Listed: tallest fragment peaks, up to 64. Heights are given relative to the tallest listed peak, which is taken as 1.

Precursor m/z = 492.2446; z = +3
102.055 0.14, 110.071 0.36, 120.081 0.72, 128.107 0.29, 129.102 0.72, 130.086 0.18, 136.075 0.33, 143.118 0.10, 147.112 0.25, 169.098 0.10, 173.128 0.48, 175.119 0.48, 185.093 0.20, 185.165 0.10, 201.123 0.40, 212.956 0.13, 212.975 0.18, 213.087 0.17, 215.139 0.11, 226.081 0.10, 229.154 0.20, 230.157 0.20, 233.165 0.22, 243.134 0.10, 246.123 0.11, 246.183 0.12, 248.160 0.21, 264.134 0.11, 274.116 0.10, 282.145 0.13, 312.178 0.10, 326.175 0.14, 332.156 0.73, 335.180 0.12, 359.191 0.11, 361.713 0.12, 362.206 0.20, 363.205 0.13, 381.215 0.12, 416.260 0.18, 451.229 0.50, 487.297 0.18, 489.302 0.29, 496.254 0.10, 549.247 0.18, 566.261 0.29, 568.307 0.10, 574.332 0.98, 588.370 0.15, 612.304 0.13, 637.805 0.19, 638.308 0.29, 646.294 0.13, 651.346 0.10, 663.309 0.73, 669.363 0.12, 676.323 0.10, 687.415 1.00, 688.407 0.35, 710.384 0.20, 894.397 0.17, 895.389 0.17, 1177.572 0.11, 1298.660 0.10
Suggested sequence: VTPPSVSGSPDFER - fairly confident
Mods: none
Formula: C64H99N17O23
Explained intensity: 35%
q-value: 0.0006
Organism: Bos taurus
Fragment assignments:
  332.156 y5++
  663.309 y5
  120.081 imm F
  451.229 y3
  175.119 y1
  173.128 a2
  201.123 b2
  638.308 y12++ isotope
  566.261 y4
  637.805 y12++
  894.397 y8
  102.055 imm E
  282.145 PPS internal
  381.215 PPSV internal
  264.134 PPS-H2O internal

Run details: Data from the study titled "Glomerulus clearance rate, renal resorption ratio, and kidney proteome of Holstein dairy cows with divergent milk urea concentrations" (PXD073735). Species: Bos taurus. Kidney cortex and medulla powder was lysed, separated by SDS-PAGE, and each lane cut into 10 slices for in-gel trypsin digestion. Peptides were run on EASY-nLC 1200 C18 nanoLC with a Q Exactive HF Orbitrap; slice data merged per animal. Recorded for this sample: strain: German Holstein; material: kidney cortex and medulla; medium: total mixed ration, 15% crude protein. The protease used was trypsin. Spectra were acquired on Q Exactive HF.